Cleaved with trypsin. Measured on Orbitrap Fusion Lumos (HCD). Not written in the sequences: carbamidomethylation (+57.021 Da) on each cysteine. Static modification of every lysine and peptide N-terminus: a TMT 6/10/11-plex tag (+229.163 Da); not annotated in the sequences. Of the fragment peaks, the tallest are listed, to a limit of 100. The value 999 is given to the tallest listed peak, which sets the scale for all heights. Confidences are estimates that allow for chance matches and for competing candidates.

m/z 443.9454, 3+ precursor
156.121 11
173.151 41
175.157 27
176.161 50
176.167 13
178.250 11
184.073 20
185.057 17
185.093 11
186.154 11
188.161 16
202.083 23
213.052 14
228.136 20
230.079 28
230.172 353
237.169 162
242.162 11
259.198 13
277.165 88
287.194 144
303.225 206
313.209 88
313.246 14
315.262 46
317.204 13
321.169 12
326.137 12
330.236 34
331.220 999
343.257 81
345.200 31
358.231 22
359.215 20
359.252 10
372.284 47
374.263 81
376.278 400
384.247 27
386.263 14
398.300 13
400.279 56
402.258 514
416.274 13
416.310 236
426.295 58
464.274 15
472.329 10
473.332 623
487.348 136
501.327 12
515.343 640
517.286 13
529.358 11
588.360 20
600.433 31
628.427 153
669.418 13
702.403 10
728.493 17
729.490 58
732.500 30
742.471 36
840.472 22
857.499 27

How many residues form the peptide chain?
The peptide is 8 residues long.

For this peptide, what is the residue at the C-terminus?
Lysine, K.

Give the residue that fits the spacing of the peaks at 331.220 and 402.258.
The difference is 71.038, which corresponds to alanine (A), residue mass 71.037.

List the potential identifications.
  TALLNDPK (99%)

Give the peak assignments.
b1 = 331.220, b3 = 515.343, y2 = 473.332, b2 = 402.258, y1 = 376.278, intact tag = 230.172, a1 = 303.225, y2++ = 237.169, b4 = 628.427, a3 = 487.348, a2 = 374.263, b5 = 742.471, a4 = 600.433, ND internal = 230.079, b6 = 857.499, b2-H2O = 384.247, ND-CO internal = 202.083, b6-NH3 = 840.472, LN internal = 228.136, y3 = 588.360, y4 = 702.403, y1-NH3 = 359.252

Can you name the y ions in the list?
y1, y2, y3 and y4.